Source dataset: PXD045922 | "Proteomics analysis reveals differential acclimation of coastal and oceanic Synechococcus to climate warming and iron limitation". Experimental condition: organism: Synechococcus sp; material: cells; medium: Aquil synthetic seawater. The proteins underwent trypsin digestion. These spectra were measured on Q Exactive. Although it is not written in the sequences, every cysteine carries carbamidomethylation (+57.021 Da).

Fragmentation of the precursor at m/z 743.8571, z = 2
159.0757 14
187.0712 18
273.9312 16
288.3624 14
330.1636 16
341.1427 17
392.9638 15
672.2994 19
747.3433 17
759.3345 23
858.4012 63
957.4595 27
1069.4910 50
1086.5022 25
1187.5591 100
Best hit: unassigned
Neutral mass: 1485.700 Da